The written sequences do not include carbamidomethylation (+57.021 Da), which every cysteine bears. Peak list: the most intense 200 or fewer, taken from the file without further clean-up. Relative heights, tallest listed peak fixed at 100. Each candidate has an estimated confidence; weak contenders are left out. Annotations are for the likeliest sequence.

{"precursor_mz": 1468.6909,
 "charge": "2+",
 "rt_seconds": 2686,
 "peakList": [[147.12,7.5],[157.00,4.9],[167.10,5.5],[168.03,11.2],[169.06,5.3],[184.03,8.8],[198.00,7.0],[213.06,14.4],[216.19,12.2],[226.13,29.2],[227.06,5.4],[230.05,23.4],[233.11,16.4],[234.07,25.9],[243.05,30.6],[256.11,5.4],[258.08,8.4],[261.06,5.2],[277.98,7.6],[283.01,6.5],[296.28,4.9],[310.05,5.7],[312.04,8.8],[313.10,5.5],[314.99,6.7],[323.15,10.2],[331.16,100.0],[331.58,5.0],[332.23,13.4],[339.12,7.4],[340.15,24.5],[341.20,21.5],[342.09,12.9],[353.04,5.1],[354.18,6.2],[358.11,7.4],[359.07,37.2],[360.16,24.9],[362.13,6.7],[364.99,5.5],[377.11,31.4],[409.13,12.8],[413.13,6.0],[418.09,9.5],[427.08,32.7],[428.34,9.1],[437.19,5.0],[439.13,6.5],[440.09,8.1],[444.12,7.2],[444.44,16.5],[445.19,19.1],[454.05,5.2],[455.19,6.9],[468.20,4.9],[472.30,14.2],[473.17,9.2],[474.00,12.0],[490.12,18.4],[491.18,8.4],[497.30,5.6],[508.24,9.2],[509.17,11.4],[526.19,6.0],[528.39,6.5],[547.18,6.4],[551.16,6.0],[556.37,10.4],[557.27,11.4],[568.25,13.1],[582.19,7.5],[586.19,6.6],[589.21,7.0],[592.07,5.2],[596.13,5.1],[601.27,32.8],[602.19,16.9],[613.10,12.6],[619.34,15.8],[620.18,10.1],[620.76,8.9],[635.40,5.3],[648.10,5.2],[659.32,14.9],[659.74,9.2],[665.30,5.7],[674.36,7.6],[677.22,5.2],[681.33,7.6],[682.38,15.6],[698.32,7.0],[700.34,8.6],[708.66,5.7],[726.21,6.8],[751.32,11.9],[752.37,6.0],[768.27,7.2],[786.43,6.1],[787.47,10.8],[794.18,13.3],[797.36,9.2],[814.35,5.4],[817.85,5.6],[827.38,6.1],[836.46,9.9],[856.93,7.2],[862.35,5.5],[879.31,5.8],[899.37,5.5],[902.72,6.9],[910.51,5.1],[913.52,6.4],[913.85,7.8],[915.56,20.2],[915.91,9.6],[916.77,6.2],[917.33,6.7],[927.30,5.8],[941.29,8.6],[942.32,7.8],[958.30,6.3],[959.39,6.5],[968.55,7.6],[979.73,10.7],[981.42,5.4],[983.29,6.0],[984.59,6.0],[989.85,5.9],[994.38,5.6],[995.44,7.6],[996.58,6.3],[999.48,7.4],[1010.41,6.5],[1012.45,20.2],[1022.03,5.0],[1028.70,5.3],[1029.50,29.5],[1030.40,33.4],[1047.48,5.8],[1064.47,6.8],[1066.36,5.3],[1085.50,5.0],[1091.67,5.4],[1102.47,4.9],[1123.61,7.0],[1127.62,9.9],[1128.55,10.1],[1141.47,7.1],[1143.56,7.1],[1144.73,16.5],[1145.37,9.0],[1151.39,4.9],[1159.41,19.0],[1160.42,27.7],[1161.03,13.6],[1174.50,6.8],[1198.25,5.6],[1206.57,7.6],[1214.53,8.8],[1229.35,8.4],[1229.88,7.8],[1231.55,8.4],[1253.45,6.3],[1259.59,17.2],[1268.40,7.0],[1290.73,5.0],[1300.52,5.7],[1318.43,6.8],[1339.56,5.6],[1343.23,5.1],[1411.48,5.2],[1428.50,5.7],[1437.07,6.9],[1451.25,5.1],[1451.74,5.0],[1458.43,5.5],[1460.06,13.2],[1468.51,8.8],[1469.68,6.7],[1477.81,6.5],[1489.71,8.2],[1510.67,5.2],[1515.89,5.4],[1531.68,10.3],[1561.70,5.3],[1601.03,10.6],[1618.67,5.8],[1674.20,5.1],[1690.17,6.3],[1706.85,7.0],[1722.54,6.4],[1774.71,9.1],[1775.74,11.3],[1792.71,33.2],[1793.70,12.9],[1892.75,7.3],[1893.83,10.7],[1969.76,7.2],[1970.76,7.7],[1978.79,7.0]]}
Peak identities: 147.12 -> y1 +K; 234.07 -> y2 +S; 331.16 -> y3 +P; 659.32 -> y6 +NTL; 787.47 -> y7 +Q; 915.56 -> y8 +K; 1029.50 -> y9 +N; 1259.59 -> y11 +DD; 1489.71 -> y13 +ET; 1618.67 -> y14 +E; 1792.71 -> y16 +SS; 1978.79 -> y18 +SV; 1159.41 -> y21 2+ +PQN; 230.05 -> b2 +QT; 377.11 -> b3 +F; 490.12 -> b4 +L; 619.34 -> b5 +E; 1231.55 -> b11; 1012.45 -> y9-NH3; 213.06 -> b2-NH3; 359.07 -> b3-H2O; 601.27 -> b5-H2O; 698.32 -> b6-H2O; 827.38 -> b7-NH3; 941.29 -> b8-NH3; 1214.53 -> b11-NH3; 1300.52 -> b12-H2O; 1774.71 -> b16-H2O or y16-H2O; 1775.74 -> b16-NH3 or y16-NH3; 1793.70 -> y16 M+1
Best candidate: QTFLEPQNSVSSEETDDNKQNTLPSK
Chance of being right: 99%
PTMs: none | Monoisotopic mass: 2935.3683 Da | Error: -0.4 ppm | Cleavages seen: 17 of 25 | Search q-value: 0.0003 | Stretches of unproven order: Q1-T2, P6-N8, S9-V10, E14-T15, N21-L23

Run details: The proteins had been digested by trypsin. Fragment ions were generated by HCD. Fragment masses are of low resolution, good to about 0.5 m/z.